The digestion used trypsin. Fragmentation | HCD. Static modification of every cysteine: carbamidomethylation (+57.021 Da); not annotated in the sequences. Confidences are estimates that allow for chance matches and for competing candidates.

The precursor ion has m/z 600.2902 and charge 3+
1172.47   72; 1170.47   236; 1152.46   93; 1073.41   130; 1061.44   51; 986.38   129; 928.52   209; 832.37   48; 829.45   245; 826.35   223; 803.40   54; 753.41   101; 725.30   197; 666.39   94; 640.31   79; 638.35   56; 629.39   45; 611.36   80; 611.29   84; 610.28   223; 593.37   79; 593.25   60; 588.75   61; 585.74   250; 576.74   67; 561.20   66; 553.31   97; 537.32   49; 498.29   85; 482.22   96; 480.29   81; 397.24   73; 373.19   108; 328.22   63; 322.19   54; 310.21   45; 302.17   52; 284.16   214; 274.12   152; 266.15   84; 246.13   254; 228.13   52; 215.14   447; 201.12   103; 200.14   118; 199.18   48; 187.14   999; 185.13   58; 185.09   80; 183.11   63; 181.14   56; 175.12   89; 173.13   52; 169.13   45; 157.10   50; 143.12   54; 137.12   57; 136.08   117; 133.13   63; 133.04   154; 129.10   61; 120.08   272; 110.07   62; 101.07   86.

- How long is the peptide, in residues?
  The peptide is 15 residues long.

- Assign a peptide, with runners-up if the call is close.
  TLLSTLPSCTDQCFR
Certainty: very strong

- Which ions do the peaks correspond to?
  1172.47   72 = unknown; 1170.47   236 = y9; 1152.46   93 = y9-H2O; 1073.41   130 = y8; 1061.44   51 = unknown; 986.38   129 = y7; 928.52   209 = unknown; 832.37   48 = unknown; 829.45   245 = unknown; 826.35   223 = y6; 803.40   54 = unknown; 753.41   101 = unknown; 725.30   197 = y5; 666.39   94 = unknown; 640.31   79 = unknown; 638.35   56 = unknown; 629.39   45 = b6; 611.36   80 = unknown; 611.29   84 = unknown; 610.28   223 = y4; 593.37   79 = unknown; 593.25   60 = y4-NH3; 588.75   61 = unknown; 585.74   250 = y9(2+); 576.74   67 = y9-H2O(2+); 561.20   66 = internal PSCTD; 553.31   97 = unknown; 537.32   49 = unknown; 498.29   85 = b5-H2O; 482.22   96 = y3; 480.29   81 = unknown; 397.24   73 = b4-H2O; 373.19   108 = unknown; 328.22   63 = b3; 322.19   54 = y2; 310.21   45 = b3-H2O; 302.17   52 = internal LST; 284.16   214 = internal LST-H2O; 274.12   152 = unknown; 266.15   84 = unknown; 246.13   254 = unknown; 228.13   52 = unknown; 215.14   447 = b2; 201.12   103 = internal LS; 200.14   118 = unknown; 199.18   48 = unknown; 187.14   999 = a2; 185.13   58 = unknown; 185.09   80 = internal PS; 183.11   63 = internal LS-H2O; 181.14   56 = unknown; 175.12   89 = y1; 173.13   52 = internal LS-CO; 169.13   45 = unknown; 157.10   50 = internal PS-CO; 143.12   54 = unknown; 137.12   57 = unknown; 136.08   117 = unknown; 133.13   63 = unknown; 133.04   154 = immonium C(cam); 129.10   61 = unknown; 120.08   272 = immonium F; 110.07   62 = unknown; 101.07   86 = immonium Q.

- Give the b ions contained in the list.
  b2, b3 and b6.

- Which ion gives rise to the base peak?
  m/z 187.14 is due to a2, that is, the first 2 residues (TL), charge 1+, minus CO.